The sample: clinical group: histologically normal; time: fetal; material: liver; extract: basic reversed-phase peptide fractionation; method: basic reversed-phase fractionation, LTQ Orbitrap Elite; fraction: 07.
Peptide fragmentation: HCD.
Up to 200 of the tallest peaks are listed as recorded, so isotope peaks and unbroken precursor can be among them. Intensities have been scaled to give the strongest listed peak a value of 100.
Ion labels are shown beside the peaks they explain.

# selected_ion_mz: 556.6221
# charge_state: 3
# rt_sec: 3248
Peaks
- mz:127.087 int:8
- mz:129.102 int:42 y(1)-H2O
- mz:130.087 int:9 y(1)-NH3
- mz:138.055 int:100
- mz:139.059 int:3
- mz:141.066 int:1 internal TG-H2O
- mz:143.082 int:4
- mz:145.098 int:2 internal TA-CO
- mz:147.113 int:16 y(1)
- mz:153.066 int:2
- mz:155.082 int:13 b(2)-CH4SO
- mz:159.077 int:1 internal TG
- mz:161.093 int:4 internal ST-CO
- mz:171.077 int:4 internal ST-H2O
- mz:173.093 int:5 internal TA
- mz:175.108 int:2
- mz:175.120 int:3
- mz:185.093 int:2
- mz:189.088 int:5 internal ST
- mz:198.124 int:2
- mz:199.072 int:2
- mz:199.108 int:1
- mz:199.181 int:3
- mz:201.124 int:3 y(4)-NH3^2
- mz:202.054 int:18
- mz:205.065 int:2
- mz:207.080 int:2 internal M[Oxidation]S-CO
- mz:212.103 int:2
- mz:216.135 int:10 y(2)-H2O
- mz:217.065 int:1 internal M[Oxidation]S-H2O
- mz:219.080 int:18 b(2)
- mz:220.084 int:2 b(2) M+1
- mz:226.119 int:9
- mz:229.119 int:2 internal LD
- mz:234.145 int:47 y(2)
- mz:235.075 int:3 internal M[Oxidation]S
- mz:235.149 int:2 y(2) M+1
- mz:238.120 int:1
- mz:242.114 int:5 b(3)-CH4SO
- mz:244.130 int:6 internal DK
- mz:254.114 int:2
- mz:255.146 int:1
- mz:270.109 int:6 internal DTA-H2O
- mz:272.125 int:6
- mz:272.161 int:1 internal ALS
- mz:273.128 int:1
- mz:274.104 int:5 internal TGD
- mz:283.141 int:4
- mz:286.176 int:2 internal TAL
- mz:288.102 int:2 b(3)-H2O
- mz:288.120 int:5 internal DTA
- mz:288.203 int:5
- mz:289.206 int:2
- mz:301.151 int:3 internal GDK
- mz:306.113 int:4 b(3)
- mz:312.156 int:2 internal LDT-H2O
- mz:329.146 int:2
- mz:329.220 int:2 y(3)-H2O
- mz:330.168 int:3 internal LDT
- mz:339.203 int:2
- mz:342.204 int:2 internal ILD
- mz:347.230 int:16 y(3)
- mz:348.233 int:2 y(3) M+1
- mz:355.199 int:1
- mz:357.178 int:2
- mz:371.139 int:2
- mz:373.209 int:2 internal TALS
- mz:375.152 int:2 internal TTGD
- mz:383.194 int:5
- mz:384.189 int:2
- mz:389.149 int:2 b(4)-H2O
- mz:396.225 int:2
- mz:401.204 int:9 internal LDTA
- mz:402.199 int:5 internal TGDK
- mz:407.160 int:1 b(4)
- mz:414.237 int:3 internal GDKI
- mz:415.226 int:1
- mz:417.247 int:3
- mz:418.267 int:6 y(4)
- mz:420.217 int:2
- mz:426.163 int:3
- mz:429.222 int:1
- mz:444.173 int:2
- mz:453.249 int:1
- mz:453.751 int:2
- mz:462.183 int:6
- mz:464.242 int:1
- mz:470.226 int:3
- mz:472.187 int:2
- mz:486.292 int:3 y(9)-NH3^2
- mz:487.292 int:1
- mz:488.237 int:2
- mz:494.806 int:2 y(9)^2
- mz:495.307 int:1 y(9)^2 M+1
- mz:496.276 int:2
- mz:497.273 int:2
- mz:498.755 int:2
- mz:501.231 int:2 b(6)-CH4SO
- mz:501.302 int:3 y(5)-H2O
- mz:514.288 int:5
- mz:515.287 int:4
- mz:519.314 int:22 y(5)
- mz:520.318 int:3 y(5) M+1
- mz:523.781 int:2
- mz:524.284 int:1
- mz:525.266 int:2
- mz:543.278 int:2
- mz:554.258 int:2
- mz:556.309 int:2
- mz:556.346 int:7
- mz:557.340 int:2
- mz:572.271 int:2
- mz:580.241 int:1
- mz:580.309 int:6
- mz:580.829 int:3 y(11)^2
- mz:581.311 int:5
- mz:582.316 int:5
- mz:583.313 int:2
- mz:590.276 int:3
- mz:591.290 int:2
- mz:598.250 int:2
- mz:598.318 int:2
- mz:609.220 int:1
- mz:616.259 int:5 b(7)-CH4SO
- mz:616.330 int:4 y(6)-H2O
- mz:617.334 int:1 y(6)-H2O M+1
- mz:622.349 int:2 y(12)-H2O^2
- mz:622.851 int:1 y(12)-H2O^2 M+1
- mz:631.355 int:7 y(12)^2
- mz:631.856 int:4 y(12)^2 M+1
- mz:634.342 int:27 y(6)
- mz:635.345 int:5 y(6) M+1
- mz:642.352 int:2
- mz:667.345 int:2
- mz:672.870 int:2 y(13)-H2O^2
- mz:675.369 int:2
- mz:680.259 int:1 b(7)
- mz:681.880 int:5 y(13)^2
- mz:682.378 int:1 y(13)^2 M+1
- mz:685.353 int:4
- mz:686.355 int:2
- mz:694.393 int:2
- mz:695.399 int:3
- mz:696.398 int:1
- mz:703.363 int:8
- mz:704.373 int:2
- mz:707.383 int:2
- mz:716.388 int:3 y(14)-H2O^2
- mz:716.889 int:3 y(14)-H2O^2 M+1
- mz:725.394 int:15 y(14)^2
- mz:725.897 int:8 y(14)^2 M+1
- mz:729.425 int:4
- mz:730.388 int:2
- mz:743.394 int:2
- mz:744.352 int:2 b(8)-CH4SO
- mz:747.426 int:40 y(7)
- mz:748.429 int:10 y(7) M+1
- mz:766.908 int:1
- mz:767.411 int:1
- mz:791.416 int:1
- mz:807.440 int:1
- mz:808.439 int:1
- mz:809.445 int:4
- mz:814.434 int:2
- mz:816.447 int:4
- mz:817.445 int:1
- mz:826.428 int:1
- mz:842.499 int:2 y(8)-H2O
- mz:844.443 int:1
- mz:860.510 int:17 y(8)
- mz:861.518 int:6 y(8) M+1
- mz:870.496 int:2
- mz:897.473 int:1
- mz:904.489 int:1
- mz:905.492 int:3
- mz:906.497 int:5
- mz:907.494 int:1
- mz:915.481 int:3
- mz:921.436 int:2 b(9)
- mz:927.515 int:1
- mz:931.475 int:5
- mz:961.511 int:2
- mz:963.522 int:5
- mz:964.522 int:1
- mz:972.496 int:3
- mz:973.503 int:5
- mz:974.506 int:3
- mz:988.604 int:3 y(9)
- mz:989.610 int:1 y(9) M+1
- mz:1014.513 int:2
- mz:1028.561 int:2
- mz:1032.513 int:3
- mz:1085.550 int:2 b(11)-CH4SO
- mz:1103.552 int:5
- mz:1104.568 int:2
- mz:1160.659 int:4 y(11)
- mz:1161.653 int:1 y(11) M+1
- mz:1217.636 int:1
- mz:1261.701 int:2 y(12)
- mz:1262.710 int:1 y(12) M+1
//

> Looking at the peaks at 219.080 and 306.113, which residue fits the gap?
The gap is 87.033, which matches serine (S), residue mass 87.032.

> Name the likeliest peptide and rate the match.
AM[Oxidation]STTGDKILDTALSK
Confidence: 99%